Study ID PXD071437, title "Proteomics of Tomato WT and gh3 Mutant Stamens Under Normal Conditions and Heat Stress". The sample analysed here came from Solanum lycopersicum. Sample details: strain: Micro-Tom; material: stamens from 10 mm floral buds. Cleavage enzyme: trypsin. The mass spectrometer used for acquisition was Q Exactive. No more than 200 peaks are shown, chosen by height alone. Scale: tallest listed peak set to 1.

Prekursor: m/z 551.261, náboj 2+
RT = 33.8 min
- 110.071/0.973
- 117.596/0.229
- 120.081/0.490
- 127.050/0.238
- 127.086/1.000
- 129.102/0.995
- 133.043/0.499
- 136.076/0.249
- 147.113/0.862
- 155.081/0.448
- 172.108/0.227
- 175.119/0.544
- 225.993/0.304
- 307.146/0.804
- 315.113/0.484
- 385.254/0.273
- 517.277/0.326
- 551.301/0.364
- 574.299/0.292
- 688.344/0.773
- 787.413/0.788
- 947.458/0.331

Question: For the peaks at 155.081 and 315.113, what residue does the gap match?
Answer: The separation is 160.032, consistent with cysteine (C) with carbamidomethylation at residue mass 160.031.

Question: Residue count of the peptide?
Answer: The peptide is 10 residues long.

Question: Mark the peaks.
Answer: 147.11 y1 +K, 307.15 y2 +C(cam), 517.28 y4 +PI, 574.30 y5 +G, 688.34 y6 +N, 787.41 y7 +V, 947.46 y8 +C(cam), 155.08 b2 +GP, 315.11 b3 +C(cam), 129.10 y1-H2O, 127.09 a2, 133.04 imm(C(cam))

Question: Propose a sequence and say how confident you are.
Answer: GPC(cam)VNGPIC(cam)K
Confidence: secure, 99%

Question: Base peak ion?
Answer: The ion observed at m/z 127.086 is a2. It represents the first 2 residues (GP), charge 1+, minus CO.